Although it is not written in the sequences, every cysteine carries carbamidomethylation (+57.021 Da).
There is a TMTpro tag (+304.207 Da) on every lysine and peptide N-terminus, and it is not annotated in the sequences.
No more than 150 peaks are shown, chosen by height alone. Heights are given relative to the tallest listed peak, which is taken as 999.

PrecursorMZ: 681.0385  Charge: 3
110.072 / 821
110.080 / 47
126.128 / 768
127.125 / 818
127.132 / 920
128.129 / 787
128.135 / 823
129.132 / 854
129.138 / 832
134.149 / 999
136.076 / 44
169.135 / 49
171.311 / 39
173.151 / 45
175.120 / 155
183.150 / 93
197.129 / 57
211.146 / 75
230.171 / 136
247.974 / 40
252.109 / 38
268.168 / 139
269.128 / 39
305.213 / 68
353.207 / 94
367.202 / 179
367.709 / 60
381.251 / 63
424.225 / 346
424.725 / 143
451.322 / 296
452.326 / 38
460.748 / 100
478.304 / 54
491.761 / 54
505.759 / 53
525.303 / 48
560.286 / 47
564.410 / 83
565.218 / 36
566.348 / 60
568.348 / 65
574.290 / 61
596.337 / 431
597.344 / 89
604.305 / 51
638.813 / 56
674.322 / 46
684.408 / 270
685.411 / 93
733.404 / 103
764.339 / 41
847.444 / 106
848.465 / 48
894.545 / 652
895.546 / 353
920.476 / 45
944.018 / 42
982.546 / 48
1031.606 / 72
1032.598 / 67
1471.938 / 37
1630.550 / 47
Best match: YGAHNYHPLPVALER (prob. 0.99)
Chemical formula: C88[13C]7H142N24[15N]2O24 | Protein: Ornithine aminotransferase, mitochondrial (Oat, P29758) | Protein positions: 50-64 | Species: Mus musculus | Measured neutral mass: 2040.094 Da | Stretches of unproven order: Y1-G2, P8-L9, P10-E14
Annotated peaks: 110.072 imm(H), 126.128 reporter ion, 127.125 reporter ion, 127.132 reporter ion, 128.129 reporter ion, 128.135 reporter ion, 129.132 reporter ion, 129.138 reporter ion, 134.149 reporter ion, 136.076 imm(Y), 169.135 internal-PV-CO, 175.120 y1, 183.150 internal-PL-CO, 197.129 internal-PV, 211.146 internal-PL, 252.109 internal-HN, 268.168 internal-PVA, 367.202 b4 2+, 381.251 internal-LPVA, 424.225 b5 2+, 424.725 b5 2+ iso1, 478.304 internal-PLPVA, 505.759 b6 2+, 525.303 b2, 568.348 a3, 574.290 b7 2+, 596.337 b3, 597.344 b3 iso1, 684.408 y6, 685.411 y6 iso1, 733.404 b4, 847.444 b5, 894.545 y8, 895.546 y8 iso1, 1031.606 y9

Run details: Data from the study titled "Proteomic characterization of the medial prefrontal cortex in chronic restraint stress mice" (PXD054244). Species sampled: Mus musculus. Conditions of this sample: material: medial prefrontal cortex. Peptides were produced with trypsin as the protease. The mass spectrometer used for acquisition was Orbitrap Fusion Lumos.